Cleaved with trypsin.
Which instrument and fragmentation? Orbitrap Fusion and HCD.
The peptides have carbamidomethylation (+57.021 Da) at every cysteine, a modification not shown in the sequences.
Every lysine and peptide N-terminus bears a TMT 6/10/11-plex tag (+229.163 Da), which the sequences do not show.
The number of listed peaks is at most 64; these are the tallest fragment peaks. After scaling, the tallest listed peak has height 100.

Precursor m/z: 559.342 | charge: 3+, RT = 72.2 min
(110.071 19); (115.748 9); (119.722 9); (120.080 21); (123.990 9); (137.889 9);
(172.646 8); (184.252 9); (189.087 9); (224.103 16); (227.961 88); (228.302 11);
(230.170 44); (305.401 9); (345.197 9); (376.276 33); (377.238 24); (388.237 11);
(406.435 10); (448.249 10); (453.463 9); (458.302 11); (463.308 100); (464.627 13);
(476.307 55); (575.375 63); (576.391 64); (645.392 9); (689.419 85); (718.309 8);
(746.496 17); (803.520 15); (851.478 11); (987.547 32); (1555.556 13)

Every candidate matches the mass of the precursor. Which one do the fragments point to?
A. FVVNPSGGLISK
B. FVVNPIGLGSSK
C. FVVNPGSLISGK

Answer A: FVVNPSGGLISK. Matches among the b and y ions: 10 for A, 6 for B and 6 for C.

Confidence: 99%
Peak annotations:
y2+: 463.308
b4+: 689.419
y3+: 576.391
b3+: 575.375
b2+: 476.307
intact tag: 230.170
y1+: 376.276
b8+: 987.547
b1+: 377.238
immonium F: 120.080
y5+: 746.496
y6+: 803.520